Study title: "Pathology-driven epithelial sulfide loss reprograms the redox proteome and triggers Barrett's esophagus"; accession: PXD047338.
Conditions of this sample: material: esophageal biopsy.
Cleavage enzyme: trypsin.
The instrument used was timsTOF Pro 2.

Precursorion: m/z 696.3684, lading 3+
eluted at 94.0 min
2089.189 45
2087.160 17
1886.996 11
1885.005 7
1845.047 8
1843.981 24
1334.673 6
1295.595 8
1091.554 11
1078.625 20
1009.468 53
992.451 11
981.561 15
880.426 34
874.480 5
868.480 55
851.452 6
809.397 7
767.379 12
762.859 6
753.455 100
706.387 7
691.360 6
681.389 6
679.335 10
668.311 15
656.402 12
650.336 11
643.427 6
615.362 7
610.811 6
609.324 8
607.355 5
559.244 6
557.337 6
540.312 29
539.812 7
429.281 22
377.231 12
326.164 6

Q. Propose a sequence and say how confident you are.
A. [+42.0106]-SNPFAHLAEPLDPVQPGKK - 99%

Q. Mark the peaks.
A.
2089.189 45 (n/a)
2087.160 17 (n/a)
1886.996 11 (n/a)
1885.005 7 (n/a)
1845.047 8 (n/a)
1843.981 24 (y17)
1334.673 6 (n/a)
1295.595 8 (n/a)
1091.554 11 (n/a)
1078.625 20 (y10)
1009.468 53 (b9)
992.451 11 (b9-17)
981.561 15 (y9)
880.426 34 (b8)
874.480 5 (n/a)
868.480 55 (y8)
851.452 6 (y8-17)
809.397 7 (b7)
767.379 12 (n/a)
762.859 6 (n/a)
753.455 100 (y7)
706.387 7 (n/a)
691.360 6 (n/a)
681.389 6 (n/a)
679.335 10 (n/a)
668.311 15 (n/a)
656.402 12 (y6)
650.336 11 (n/a)
643.427 6 (n/a)
615.362 7 (n/a)
610.811 6 (n/a)
609.324 8 (n/a)
607.355 5 (int(PVQPGK))
559.244 6 (b5)
557.337 6 (y5)
540.312 29 (y5-17)
539.812 7 (y10(2+))
429.281 22 (y4)
377.231 12 (y7(2+))
326.164 6 (n/a)

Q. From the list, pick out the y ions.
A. y4, y5, y6, y7, y8, y9, y10 and y17.

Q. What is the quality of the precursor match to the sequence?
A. Theoretical m/z 696.3689; mass error -0.7 ppm.